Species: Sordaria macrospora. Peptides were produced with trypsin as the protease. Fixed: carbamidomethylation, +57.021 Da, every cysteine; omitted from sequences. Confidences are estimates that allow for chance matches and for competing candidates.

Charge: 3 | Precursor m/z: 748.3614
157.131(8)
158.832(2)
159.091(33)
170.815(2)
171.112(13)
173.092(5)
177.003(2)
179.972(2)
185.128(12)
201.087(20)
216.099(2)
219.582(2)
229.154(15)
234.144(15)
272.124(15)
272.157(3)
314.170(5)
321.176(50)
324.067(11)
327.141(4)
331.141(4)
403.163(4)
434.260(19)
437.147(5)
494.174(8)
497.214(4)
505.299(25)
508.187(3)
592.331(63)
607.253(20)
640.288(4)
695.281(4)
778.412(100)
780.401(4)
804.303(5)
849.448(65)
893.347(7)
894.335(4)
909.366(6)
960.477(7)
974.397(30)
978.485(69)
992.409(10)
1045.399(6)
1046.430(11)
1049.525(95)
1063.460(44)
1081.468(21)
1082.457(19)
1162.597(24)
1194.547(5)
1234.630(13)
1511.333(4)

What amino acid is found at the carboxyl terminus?
Lysine, i.e. K.

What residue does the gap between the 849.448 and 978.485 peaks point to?
The gap equals 129.037 and corresponds to glutamate (E), which has a residue mass of 129.043.

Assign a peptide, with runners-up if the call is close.
AVCM[Dioxidation]LSNTTAIAEAWSALSSK (0.90)

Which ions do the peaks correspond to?
y(2)+	234.144
y(3)+	321.176
y(4)+	434.260
y(5)+	505.299
y(6)+	592.331
y(7)+	778.412
y(8)+	849.448
y(9)+	978.485
y(10)+	1049.525
y(11)+	1162.597
b(2)+	171.112
b(3)+	331.141
b(4)+	494.174
b(5)+	607.253
b(8)+	909.366
b(10)+	1081.468
b(11)+	1194.547
y(9)-H2O+	960.477
b(9)-H2O+	992.409
b(10)-H2O+	1063.460
internal TA	173.092
internal AI	185.128
internal AE	201.087
internal NT	216.099
internal AEA	272.124
internal IAE	314.170
internal CM[Dioxidation]	324.067
W immonium	159.091